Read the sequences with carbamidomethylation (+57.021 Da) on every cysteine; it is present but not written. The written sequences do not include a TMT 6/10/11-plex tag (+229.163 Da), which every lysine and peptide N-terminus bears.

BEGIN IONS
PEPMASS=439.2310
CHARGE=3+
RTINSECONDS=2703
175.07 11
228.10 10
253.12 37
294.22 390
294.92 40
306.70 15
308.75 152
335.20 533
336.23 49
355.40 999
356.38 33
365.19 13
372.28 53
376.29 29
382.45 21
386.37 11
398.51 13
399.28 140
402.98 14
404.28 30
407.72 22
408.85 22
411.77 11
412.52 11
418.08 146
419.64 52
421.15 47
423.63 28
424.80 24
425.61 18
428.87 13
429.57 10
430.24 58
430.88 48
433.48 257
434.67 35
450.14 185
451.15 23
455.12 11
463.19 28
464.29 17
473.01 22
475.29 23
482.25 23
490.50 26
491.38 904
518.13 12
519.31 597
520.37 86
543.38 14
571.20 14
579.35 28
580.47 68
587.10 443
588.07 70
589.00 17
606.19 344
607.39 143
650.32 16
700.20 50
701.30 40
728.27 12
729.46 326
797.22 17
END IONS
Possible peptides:
1. AAFPLHDCR - firm
Chemical formula: C55[13C]4H91N16[15N]O15S; Monoisotopic mass: 1314.6706 Da; Backbone bonds with an ion: 6 of 8; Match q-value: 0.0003; Precursor neutral mass: 1314.671 Da; Stretches of unproven order: A1-A2, C8-R9
Peak identities:
335.20: y2
450.14: y3
587.10: y4
294.22: y4(2+)
399.28: y6(2+)
372.28: b2
519.31: b3
308.75: b4(2+)
729.46: b5
491.38: b7(2+) or a3
433.48: prec-H2O(3+)
451.15: y3 M+1
520.37: b3 M+1
588.07: y4 M+1

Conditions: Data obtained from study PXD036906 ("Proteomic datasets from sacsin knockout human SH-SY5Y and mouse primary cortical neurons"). The sample material stems from Mus musculus. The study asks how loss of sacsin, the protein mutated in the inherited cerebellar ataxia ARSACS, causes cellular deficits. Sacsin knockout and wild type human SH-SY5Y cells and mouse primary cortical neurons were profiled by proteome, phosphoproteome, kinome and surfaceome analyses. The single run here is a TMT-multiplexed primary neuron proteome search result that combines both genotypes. For digestion, trypsin was used. The experiment used CID for fragmentation. Fragments were measured at unit resolution, so match them within 0.5 m/z.